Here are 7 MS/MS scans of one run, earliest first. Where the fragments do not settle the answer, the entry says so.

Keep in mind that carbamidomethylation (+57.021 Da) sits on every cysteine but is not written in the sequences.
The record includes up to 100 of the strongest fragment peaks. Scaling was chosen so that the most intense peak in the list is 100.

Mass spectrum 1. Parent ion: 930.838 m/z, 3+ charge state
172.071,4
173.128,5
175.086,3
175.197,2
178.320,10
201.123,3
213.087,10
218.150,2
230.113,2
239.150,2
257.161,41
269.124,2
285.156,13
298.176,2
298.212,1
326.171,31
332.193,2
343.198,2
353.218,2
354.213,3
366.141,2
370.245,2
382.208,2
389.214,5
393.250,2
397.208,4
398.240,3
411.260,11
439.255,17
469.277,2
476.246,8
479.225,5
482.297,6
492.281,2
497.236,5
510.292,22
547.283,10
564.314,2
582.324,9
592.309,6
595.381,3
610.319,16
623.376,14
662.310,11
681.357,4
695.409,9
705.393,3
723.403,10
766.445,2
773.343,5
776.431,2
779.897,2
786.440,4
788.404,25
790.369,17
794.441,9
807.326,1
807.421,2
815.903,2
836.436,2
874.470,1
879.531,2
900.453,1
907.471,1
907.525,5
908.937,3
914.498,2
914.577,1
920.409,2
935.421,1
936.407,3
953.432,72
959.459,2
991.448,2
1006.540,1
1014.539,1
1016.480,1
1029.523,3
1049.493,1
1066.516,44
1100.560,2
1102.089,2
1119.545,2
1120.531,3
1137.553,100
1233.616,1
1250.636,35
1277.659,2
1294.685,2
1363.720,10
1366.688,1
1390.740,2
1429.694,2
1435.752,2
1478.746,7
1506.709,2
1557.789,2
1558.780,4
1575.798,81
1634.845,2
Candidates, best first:
#1 TVASNLNDILLAQDYQDLTGQVIKR isolated at M+2	0.35
#2 something unlisted	0.65
Assigned peaks: 173.128 [a2]; 201.123 [b2]; 874.470 [y15++]; 914.577 [y8]; 1102.089 [y19++]; 1294.685 [y23++]; 1435.752 [y12]; 1634.845 [y14]

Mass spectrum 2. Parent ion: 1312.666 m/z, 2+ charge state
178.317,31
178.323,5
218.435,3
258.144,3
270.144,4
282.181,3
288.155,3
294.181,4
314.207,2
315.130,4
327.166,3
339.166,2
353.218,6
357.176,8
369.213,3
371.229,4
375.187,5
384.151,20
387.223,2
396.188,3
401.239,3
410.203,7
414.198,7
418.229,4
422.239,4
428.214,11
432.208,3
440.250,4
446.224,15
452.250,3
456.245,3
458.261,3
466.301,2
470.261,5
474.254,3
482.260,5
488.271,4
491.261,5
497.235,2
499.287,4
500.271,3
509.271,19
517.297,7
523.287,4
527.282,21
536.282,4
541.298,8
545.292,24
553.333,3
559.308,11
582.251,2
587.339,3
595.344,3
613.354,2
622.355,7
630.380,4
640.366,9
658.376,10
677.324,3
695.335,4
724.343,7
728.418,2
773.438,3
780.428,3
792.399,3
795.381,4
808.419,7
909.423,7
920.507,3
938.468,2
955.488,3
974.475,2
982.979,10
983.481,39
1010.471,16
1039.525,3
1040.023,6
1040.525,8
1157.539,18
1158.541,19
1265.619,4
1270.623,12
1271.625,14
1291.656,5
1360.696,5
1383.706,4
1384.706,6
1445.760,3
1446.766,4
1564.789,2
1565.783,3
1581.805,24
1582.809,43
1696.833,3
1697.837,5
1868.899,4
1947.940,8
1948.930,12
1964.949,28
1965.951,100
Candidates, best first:
#1 VASSSLIPGN[Deamidated]DPTLLFTNAGMNQFK isolated at M+1	0.65
#2 VASSSLIPGNDPTLLFTNAGMNQFK isolated at M+2	0.25
A deamidated peptide is hard to tell from a heavier isotope of the unmodified one.
Assigned peaks (first sequence): 258.144 [b3]; 270.144 [internal SSL-H2O]; 288.155 [internal SSL]; 294.181 [y2]; 314.207 [internal SLI]; 327.166 [b4-H2O]; 375.187 [internal SSSL]; 401.239 [internal SSLI]; 414.198 [b5-H2O]; 422.239 [y3]; 432.208 [b5]; 517.297 [a6]; 527.282 [b6-H2O]; 536.282 [y4]; 545.292 [b6]; 630.380 [a7]; 640.366 [b7-H2O]; 658.376 [b7]; 724.343 [y6]; 795.381 [y7]; 909.423 [y8]; 1010.471 [y9]; 1157.539 [y10]; 1158.541 [y10 isotope]; 1270.623 [y11]; 1271.625 [y11 isotope]; 1383.706 [y12]; 1384.706 [y12 isotope]; 1564.789 [y14-NH3]; 1565.783 [y14-NH3 isotope]; 1581.805 [y14]; 1582.809 [y14 isotope]; 1696.833 [y15]; 1697.837 [y15 isotope]; 1947.940 [y18-H2O]; 1948.930 [y18-H2O isotope]; 1965.951 [y18]

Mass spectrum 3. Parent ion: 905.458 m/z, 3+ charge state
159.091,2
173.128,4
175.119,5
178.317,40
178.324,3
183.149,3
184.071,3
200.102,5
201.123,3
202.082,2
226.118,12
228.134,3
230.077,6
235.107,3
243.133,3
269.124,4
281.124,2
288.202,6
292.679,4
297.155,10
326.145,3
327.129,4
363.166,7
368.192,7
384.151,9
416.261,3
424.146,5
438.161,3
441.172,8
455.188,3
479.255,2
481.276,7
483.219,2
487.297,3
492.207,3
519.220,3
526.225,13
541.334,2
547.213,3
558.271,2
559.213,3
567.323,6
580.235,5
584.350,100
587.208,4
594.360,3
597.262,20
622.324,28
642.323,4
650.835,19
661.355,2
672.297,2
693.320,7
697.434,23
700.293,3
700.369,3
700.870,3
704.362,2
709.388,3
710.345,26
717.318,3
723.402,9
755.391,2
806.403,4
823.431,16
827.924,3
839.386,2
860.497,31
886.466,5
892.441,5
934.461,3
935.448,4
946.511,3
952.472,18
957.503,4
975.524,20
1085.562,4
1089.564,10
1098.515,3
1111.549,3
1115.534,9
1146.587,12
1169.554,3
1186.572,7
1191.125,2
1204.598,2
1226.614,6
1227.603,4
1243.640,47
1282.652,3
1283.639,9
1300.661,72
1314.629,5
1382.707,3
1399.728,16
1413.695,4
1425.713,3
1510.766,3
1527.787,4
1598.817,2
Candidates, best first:
#1 NDPQAALLEYAQVGPGNDYLPAQLR isolated at M+1	0.99
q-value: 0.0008; Residues the ladder does not order: N1-D2
Assigned peaks: 175.119 [y1]; 200.102 [internal QA]; 202.082 [a2]; 226.118 [internal PQ]; 228.134 [internal QV]; 230.077 [b2]; 235.107 [internal YA]; 243.133 [internal LE]; 269.124 [internal PGN]; 288.202 [y2]; 292.679 [y5++]; 297.155 [internal PQA]; 326.145 [internal GPGN]; 327.129 [b3]; 363.166 [internal YAQ]; 368.192 [internal PQAA]; 384.151 [internal PGND]; 416.261 [y3]; 438.161 [b4-NH3]; 455.188 [b4]; 481.276 [internal PQAAL]; 487.297 [y4]; 492.207 [internal EYAQ]; 526.225 [b5]; 547.213 [internal PGNDY]; 567.323 [y5-NH3]; 580.235 [b6-NH3]; 584.350 [y5]; 594.360 [internal PQAALL]; 597.262 [b6]; 622.324 [y11++]; 642.323 [y12-NH3++]; 650.835 [y12++]; 693.320 [b7-NH3]; 697.434 [y6]; 700.369 [y13++]; 700.870 [y13++ isotope]; 710.345 [b7]; 755.391 [y14-H2O++]; 806.403 [b8-NH3]; 823.431 [b8]; 860.497 [y7]; 934.461 [b9-H2O]; 935.448 [b9-NH3]; 952.472 [b9]; 975.524 [y8]; 1085.562 [y20-H2O++]; 1089.564 [y9]; 1098.515 [b10-NH3]; 1115.534 [b10]; 1146.587 [y10]; 1169.554 [b11-NH3]; 1186.572 [b11]; 1226.614 [y11-NH3]; 1243.640 [y11]; 1282.652 [y12-H2O]; 1283.639 [y12-NH3]; 1300.661 [y12]; 1314.629 [b12]; 1382.707 [y13-NH3]; 1399.728 [y13]; 1413.695 [b13]; 1510.766 [y14-NH3]; 1527.787 [y14]; 1598.817 [y15]

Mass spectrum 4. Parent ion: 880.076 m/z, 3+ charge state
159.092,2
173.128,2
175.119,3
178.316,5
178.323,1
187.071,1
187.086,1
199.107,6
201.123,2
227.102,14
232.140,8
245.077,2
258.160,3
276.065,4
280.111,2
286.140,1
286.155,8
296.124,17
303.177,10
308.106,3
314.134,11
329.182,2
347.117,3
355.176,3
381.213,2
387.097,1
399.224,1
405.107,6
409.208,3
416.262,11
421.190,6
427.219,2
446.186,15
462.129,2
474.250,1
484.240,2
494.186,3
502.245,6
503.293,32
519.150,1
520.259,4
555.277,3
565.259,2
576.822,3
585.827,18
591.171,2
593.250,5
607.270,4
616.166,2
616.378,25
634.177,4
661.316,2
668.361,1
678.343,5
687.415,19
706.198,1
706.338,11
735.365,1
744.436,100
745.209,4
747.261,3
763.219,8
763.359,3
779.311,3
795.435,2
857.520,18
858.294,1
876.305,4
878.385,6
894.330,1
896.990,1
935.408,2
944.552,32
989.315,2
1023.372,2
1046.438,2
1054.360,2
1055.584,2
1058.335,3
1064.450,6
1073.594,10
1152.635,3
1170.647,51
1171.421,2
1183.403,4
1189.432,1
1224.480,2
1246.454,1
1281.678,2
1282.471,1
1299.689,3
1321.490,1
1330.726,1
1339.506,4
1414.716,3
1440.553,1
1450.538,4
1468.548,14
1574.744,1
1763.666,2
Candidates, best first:
#1 VWCFLGDGECDEPESLGAISLAGR	0.90
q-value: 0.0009; Residues the ladder does not order: V1-W2
Assigned peaks: 159.092 [imm W]; 173.128 [internal SL-CO]; 175.119 [y1]; 187.071 [internal GE]; 199.107 [internal EP-CO]; 201.123 [internal SL]; 227.102 [internal EP]; 232.140 [y2]; 245.077 [internal DE]; 258.160 [a2]; 276.065 [internal CD]; 280.111 [internal CF-CO]; 286.140 [internal LGD]; 286.155 [b2]; 296.124 [internal PES-H2O]; 303.177 [y3]; 308.106 [internal CF]; 314.134 [internal PES]; 329.182 [internal SLGA]; 347.117 [internal WC]; 387.097 [internal ECD-H2O]; 405.107 [internal ECD]; 416.262 [y4]; 421.190 [internal CFL]; 427.219 [internal PESL]; 446.186 [b3]; 462.129 [internal DGEC]; 484.240 [internal PESLG]; 494.186 [internal WCF]; 503.293 [y5]; 555.277 [internal PESLGA]; 565.259 [a4]; 576.822 [y12-H2O++]; 585.827 [y12++]; 593.250 [b4]; 607.270 [internal WCFL]; 616.378 [y6]; 678.343 [a5]; 687.415 [y7]; 706.338 [b5]; 735.365 [a6]; 744.436 [y8]; 763.359 [b6]; 857.520 [y9]; 878.385 [b7]; 935.408 [b8]; 944.552 [y10]; 1046.438 [b9-H2O]; 1055.584 [y11-H2O]; 1064.450 [b9]; 1073.594 [y11]; 1152.635 [y12-H2O]; 1170.647 [y12]; 1224.480 [b10]; 1281.678 [y13-H2O]; 1299.689 [y13]; 1321.490 [b11-H2O]; 1339.506 [b11]; 1414.716 [y14]; 1440.553 [a12]; 1450.538 [b12-H2O]; 1468.548 [b12]; 1574.744 [y15]; 1763.666 [b15-H2O]

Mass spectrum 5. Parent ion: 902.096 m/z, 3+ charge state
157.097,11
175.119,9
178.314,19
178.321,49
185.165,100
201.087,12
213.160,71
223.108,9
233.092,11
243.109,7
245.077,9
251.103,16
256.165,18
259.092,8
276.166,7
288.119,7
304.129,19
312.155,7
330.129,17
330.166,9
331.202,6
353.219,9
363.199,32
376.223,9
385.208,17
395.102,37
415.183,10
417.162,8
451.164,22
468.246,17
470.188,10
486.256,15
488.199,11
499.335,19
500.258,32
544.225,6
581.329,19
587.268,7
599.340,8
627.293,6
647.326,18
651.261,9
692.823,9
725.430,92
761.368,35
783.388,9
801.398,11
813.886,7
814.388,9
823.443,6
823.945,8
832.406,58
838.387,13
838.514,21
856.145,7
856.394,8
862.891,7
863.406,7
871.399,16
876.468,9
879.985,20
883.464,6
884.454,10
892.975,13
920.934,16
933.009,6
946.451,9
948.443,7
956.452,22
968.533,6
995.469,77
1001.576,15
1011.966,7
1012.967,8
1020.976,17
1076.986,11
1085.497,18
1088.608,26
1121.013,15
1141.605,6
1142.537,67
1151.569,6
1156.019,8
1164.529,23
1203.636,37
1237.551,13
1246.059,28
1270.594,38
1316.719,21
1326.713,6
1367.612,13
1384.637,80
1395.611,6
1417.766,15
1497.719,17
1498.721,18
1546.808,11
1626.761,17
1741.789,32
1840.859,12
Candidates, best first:
#1 LVYSAEEAVDEINQFYANFHSTR isolated at M+1	0.99
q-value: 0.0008; Residues the ladder does not order: L1-V2
Assigned peaks: 175.119 [y1]; 185.165 [a2]; 201.087 [internal AE]; 213.160 [b2]; 223.108 [internal YS-CO]; 233.092 [internal YS-H2O]; 243.109 [internal NQ]; 245.077 [internal DE]; 251.103 [internal YS]; 259.092 [internal EE]; 276.166 [y2]; 288.119 [internal SAE]; 330.129 [internal AEE]; 363.199 [y3]; 376.223 [b3]; 415.183 [internal EAVD]; 417.162 [internal SAEE]; 500.258 [y4]; 627.293 [y10-NH3++]; 647.326 [y5]; 692.823 [y11++]; 761.368 [y6]; 813.886 [y13++]; 814.388 [y7-H2O]; 832.406 [y7]; 862.891 [y14-NH3++]; 863.406 [b8]; 871.399 [y14++]; 920.934 [y15++]; 956.452 [y16++]; 995.469 [y8]; 1011.966 [y17-H2O++]; 1020.976 [y17++]; 1076.986 [y18-NH3++]; 1085.497 [y18++]; 1121.013 [y19++]; 1142.537 [y9]; 1156.019 [y20-NH3++]; 1164.529 [y20++]; 1237.551 [y21-NH3++]; 1246.059 [y21++]; 1270.594 [y10]; 1367.612 [y11-NH3]; 1384.637 [y11]; 1497.719 [y12]; 1498.721 [y12 isotope]; 1626.761 [y13]; 1741.789 [y14]; 1840.859 [y15]

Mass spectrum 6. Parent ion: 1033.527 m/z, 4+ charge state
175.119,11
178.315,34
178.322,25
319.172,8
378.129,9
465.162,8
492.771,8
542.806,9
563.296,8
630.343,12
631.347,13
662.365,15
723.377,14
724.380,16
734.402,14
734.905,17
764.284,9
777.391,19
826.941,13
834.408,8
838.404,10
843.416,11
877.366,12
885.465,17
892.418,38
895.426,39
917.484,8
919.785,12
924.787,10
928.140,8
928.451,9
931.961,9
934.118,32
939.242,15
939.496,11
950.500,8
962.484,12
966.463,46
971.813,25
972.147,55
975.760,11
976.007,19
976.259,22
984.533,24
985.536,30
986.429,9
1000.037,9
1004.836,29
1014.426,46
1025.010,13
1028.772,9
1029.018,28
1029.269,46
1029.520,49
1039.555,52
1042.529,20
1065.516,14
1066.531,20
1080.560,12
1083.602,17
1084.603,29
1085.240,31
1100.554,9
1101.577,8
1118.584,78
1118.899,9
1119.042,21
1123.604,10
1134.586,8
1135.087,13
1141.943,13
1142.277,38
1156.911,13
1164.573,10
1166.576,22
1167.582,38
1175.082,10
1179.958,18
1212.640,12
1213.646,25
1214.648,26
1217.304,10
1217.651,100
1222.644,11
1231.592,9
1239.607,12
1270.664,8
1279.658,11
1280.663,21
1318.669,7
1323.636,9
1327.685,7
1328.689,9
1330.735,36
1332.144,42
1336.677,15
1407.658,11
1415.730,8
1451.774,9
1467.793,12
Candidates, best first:
#1 DDFSQNGLHPQVRPSALPFEIEGQHLVLIDDVLMSGR isolated at M+1	0.99
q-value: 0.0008; Residues the ladder does not order: P10-L17, F19-I21, G23-Q24, L33-M34, S35-G36
Assigned peaks: 175.119 [y1]; 319.172 [y3]; 378.129 [b3]; 465.162 [b4]; 563.296 [y5]; 662.365 [y6]; 724.380 [y19+++]; 734.402 [y13++]; 734.905 [y13++ isotope]; 764.284 [b7]; 777.391 [y7]; 826.941 [y15++]; 877.366 [b8]; 892.418 [y8]; 931.961 [b17++]; 934.118 [b25+++]; 939.496 [y17-NH3++]; 971.813 [b26+++]; 972.147 [b26+++ isotope]; 975.760 [y35++++]; 976.007 [y35++++ isotope]; 976.259 [y35++++ 2nd isotope]; 986.429 [a9]; 1004.836 [b27+++]; 1014.426 [b9]; 1028.772 [prec-H2O++++]; 1029.018 [prec-NH3++++]; 1029.269 [prec-NH3++++ isotope]; 1029.520 [prec-NH3++++ 2nd isotope]; 1039.555 [y28+++]; 1042.529 [b28+++]; 1085.240 [y29+++]; 1118.584 [y10]; 1134.586 [y20++]; 1135.087 [y20++ isotope]; 1141.943 [y31+++]; 1142.277 [y31+++ isotope]; 1156.911 [b31+++]; 1166.576 [b21-NH3++]; 1175.082 [b21++]; 1179.958 [y32+++]; 1217.651 [y11]; 1222.644 [y33+++]; 1239.607 [b22++]; 1323.636 [b24-NH3++]; 1330.735 [y12]; 1332.144 [b24++]; 1467.793 [y13]

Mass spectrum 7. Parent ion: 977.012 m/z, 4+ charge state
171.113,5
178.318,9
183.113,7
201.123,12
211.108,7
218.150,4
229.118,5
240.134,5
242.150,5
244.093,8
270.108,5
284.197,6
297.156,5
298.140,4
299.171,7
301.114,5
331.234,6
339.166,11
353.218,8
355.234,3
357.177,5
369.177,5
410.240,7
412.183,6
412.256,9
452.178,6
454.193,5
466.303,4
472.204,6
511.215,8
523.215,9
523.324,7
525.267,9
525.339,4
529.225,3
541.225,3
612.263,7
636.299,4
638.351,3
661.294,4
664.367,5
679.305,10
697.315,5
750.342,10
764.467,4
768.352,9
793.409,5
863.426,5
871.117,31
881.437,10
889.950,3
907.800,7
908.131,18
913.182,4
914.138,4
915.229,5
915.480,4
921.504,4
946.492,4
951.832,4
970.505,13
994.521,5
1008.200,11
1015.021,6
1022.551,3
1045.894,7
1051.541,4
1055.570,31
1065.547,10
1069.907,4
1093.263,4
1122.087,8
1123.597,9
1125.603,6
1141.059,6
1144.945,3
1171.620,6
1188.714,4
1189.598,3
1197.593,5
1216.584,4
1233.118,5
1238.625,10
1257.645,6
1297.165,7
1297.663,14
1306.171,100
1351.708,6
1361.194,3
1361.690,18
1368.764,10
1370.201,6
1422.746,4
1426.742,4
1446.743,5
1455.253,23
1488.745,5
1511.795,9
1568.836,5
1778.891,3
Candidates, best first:
#1 EVQDGPAALIGLQPGDVITHLNNQAIDTTKEFADIAK isolated at M+2	0.99
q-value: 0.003; Residues the ladder does not order: E1-V2, P6-A7, G15-D16, N22-Q24, F32-D34, A36-K37
Assigned peaks: 171.113 [internal IG]; 201.123 [a2]; 211.108 [b2-H2O]; 218.150 [y2]; 229.118 [b2]; 240.134 [internal PAA]; 242.150 [internal LQ]; 244.093 [internal QD]; 270.108 [internal DGP]; 284.197 [internal LIG]; 297.156 [internal GPAA]; 299.171 [internal GLQ]; 301.114 [internal QDG]; 331.234 [y3]; 339.166 [b3-H2O]; 353.218 [internal PAAL]; 355.234 [internal ALIG]; 357.177 [b3]; 369.177 [internal PGDV]; 412.256 [internal IGLQ]; 454.193 [b4-H2O]; 466.303 [internal PAALI]; 472.204 [b4]; 511.215 [b5-H2O]; 523.324 [internal PAALIG]; 529.225 [b5]; 664.367 [y6]; 679.305 [b7-H2O]; 697.315 [b7]; 750.342 [b8-H2O]; 768.352 [b8]; 793.409 [y7]; 863.426 [b9-H2O]; 871.117 [y24+++]; 881.437 [b9]; 889.950 [y16++]; 921.504 [y8]; 946.492 [y17++]; 970.505 [y27+++]; 994.521 [b10]; 1008.200 [y28+++]; 1015.021 [y18++]; 1022.551 [y9]; 1045.894 [y29+++]; 1051.541 [b11]; 1065.547 [y19++]; 1122.087 [y20++]; 1123.597 [y10]; 1125.603 [y32+++]; 1171.620 [y21++]; 1238.625 [y11]; 1257.645 [y23++]; 1297.165 [y24-H2O++]; 1297.663 [y24-NH3++]; 1306.171 [y24++]; 1351.708 [y12]; 1361.194 [y25-H2O++]; 1361.690 [y25-NH3++]; 1370.201 [y25++]; 1422.746 [y13]; 1426.742 [y26++]; 1455.253 [y27++]; 1511.795 [y28++]; 1778.891 [y16]

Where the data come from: The sample: organism: Homo sapiens; method: Orbitrap Fusion Lumos, trypsin digest, EThcD. The protease here was trypsin. The method of fragmentation was HCD.